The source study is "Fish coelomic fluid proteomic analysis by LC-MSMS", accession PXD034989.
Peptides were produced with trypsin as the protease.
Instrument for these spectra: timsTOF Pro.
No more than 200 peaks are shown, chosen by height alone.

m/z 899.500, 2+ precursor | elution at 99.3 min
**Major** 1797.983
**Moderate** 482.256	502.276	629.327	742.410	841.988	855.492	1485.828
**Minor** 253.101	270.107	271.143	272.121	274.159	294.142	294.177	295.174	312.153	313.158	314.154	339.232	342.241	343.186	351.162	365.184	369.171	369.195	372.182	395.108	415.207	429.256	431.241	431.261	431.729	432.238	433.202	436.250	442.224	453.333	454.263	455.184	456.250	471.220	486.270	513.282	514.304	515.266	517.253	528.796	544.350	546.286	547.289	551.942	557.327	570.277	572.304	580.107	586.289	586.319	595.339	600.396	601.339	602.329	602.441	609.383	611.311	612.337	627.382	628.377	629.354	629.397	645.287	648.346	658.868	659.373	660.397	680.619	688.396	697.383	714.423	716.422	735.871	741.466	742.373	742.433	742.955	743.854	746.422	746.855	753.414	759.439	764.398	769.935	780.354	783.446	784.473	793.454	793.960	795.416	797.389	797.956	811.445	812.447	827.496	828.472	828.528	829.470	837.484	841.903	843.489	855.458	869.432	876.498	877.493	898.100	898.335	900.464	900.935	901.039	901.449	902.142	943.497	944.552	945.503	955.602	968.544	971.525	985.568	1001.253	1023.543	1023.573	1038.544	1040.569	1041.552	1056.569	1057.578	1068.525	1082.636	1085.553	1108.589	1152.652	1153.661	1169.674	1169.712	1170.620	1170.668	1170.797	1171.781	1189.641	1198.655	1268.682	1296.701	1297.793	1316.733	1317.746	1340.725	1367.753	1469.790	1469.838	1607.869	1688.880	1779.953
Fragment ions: 294.18 [y2 +FK] | 431.24 [y3 +H] | 502.28 [y4 +A] | 601.34 [y5 +V] | 714.42 [y6 +I] | 828.47 [y7 +N] | 943.50 [y8 +D] | 1056.57 [y9 +L] | 528.80 [y9^2+] | 1169.67 [y10 +L] | 1316.73 [y11 +F] | 658.87 [y11^2+] | 793.45 [y14^2+ +VGL] | 841.99 [y15^2+ +P] | 312.15 [b3 +DPV] | 369.17 [b4 +G] | 482.26 [b5 +L] | 629.33 [b6 +F] | 742.41 [b7 +L] | 855.49 [b8 +L] | 1296.70 [b12] | 1367.75 [b13 +A] | 811.45 [y7-NH3] | 1152.65 [y10-NH3] | 1469.79 [y13-NH3] | 294.14 [b3-H2O] | 351.16 [b4-H2O] | 611.31 [b6-H2O] | 837.48 [b8-H2O] | 454.26 [a5] | 827.50 [a8] | 1797.98 [precursor] | 431.26 [int(GLFL)] | 514.30 [int(PVGLF)] | 627.38 [int(PVGLFL)] | 659.37 [y11^2+ isotope] | 793.96 [y14^2+ isotope] | 829.47 [y7 isotope] | 1057.58 [y9 isotope] | 1170.67 [y10 isotope]
Top candidate: DPVGLFLLDNIVAHFK
Reliability: 99%
Alternatives: none in contention
PTMs: none
Theoretical neutral mass: 1796.9825 Da
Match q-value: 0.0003
Protein match: Plasma retinol-binding protein II (LOC113056373, A0A6P6L332)
Protein positions: 57-72
Neutral mass: 1796.985 Da
Stretches of unproven order: F15-K16